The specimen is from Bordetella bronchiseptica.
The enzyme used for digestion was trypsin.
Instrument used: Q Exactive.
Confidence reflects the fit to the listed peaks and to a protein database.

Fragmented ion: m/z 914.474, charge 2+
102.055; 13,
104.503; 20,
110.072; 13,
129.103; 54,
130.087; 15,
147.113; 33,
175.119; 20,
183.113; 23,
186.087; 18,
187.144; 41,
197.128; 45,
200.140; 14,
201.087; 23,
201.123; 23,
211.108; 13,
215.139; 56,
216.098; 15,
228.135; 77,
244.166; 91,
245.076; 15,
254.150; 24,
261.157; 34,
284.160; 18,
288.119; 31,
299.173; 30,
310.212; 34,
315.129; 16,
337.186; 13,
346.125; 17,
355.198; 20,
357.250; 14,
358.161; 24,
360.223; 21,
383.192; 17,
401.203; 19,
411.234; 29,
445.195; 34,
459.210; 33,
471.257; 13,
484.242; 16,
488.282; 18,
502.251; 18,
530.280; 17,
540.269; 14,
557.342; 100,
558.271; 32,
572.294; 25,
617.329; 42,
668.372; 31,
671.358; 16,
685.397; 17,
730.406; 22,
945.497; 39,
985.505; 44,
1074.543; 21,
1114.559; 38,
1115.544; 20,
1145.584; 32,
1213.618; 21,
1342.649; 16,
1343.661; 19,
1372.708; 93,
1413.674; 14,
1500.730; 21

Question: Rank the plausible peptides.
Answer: {"ITLSAEVEANDQPGAGKK": "high"}

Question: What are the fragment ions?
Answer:
mz,ion
102.06,imm. E
129.10,y1-H2O
130.09,y1-NH3
147.11,y1
186.09,int. GAG
187.14,a2
197.13,b2-H2O
215.14,b2
288.12,int. SAE
310.21,b3-H2O
315.13,int. EAN
358.16,int. EVE
401.20,int. LSAE
411.23,int. PGAGK
557.34,y6
668.37,y7-NH3
685.40,y7
985.51,y10
1114.56,y11
1213.62,y12
1342.65,y13
1343.66,y13 isotope
1500.73,y15

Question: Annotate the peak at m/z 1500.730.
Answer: The peak at m/z 1500.730 is y15: the last 15 residues (SAEVEANDQPGAGKK), charge 1+.